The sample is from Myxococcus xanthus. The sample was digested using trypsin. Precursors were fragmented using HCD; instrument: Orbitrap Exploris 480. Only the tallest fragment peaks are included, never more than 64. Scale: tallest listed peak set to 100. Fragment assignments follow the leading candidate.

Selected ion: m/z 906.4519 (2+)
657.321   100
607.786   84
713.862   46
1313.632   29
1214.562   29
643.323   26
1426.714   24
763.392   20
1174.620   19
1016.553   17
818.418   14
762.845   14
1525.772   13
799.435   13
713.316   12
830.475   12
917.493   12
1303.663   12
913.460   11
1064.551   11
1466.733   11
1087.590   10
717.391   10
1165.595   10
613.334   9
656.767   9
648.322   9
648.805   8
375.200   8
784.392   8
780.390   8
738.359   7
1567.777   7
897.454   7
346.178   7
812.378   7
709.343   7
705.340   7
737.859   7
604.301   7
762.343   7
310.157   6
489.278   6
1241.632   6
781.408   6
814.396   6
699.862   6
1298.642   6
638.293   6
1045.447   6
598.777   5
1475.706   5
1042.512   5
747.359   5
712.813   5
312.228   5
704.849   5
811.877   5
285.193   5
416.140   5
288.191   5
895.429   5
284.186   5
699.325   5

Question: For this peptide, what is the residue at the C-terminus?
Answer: Arginine (R).

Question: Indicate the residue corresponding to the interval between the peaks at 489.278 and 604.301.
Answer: Measured gap 115.023 versus residue mass 115.027: a match to aspartate (D).

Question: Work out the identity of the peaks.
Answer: [(643.323, "y_11-H2O²⁺"), (1174.620, "y_10"), (1016.553, "y_8"), (830.475, "y_7"), (1303.663, "y_11"), (1466.733, "y_12"), (1087.590, "y_9"), (717.391, "y_6"), (784.392, "y_13²⁺"), (1567.777, "y_13"), (897.454, "parent-H2O²⁺"), (346.178, "b_3"), (604.301, "y_5"), (489.278, "y_4"), (638.293, "b_5")]

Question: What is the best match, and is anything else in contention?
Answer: MLTYESAWLLDEGKR
ID confidence: confident